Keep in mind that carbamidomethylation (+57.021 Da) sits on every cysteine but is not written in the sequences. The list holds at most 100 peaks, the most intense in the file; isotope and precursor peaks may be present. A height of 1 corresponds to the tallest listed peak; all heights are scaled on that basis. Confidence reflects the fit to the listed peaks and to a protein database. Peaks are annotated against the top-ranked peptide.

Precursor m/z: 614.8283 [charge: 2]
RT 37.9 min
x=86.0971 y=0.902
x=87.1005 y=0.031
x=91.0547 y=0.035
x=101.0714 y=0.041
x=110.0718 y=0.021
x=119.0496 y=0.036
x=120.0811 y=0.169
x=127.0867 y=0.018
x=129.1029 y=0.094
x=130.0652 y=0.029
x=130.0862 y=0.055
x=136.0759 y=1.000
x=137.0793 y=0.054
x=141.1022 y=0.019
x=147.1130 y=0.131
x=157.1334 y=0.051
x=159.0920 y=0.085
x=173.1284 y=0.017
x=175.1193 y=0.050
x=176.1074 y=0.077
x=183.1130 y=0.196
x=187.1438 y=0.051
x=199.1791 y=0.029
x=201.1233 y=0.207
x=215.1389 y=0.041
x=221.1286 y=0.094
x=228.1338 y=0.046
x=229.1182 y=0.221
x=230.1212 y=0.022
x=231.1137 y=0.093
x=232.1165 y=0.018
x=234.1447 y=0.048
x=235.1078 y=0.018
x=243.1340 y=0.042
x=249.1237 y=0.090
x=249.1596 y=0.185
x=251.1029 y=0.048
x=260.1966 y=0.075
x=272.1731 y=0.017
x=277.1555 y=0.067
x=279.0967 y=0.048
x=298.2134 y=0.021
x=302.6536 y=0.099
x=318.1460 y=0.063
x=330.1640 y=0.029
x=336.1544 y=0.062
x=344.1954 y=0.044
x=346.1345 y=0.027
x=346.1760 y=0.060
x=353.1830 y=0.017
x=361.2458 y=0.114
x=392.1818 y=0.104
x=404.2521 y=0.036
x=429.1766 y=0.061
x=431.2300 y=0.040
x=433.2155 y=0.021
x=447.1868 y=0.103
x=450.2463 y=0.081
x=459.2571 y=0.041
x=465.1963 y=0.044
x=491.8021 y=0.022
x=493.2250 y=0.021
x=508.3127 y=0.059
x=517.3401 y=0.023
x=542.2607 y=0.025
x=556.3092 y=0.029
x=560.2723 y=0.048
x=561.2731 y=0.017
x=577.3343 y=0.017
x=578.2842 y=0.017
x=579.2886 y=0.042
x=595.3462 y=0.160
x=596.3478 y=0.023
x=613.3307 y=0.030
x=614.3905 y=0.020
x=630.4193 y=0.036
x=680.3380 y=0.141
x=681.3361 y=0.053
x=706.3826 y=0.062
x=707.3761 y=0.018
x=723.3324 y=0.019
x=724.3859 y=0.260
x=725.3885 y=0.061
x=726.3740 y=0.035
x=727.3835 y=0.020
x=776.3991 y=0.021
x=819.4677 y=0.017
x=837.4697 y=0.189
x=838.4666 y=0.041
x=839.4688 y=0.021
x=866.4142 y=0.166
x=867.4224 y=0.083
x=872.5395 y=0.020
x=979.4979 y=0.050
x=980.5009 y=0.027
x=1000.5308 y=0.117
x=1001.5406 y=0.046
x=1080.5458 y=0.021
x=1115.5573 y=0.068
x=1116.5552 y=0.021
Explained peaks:
  147.1130 y1 +K
  260.1966 y2 +I
  361.2458 y3 +T
  508.3127 y4 +F
  595.3462 y5 +S
  724.3859 y6 +E
  837.4697 y7 +L
  1000.5308 y8 +Y
  1115.5573 y9 +D
  229.1182 b2 +LD
  392.1818 b3 +Y
  129.1029 y1-H2O
  130.0862 y1-NH3
  577.3343 y5-H2O
  706.3826 y6-H2O
  819.4677 y7-H2O
  201.1233 a2
  187.1438 TI-CO internal
  215.1389 TI internal
  235.1078 SF internal
  243.1340 LE internal
  249.1596 YL-CO internal
  251.1029 DY-CO internal
  277.1555 YL internal
  279.0967 DY internal
  318.1460 SFT-H2O internal
  330.1640 LES internal
  336.1544 SFT internal
  465.1963 ESFT internal
  86.0971 L/I immonium
  120.0811 F immonium
  136.0759 Y immonium
  87.1005 L/I immonium iso1
  137.0793 Y immonium iso1
  230.1212 b2 iso1
  596.3478 y5 iso1
  725.3885 y6 iso1
  838.4666 y7 iso1
  839.4688 y7 iso2
  1001.5406 y8 iso1
  1116.5552 y9 iso1
Leading candidate: LDYLESFTIK
Chance of being right: 0.99
Modifications: none | Elemental formula: C58H89N11O18 | Bonds covered: 9 of 9 | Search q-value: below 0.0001 | Taxon: Echinococcus multilocularis | Observed mass: 1227.642 Da | Residues the ladder does not order: none
Probably mixed in: FTIWTEGAFR, 2+, precursor 614.31. Ions: y1 175.1193, b2 249.1237, y4 450.2463, y5 579.2886, y6 680.3380, y7 866.4142, y8 979.4979, y9 1080.5458

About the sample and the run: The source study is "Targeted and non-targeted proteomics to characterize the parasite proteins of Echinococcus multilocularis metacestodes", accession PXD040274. Organism: Echinococcus multilocularis. Sample conditions: material: metacestode vesicle tissue; method: nanoLC C18, Q Exactive, data-dependent label-free. Enzyme used for proteolysis: trypsin. MS/MS fragmentation: HCD.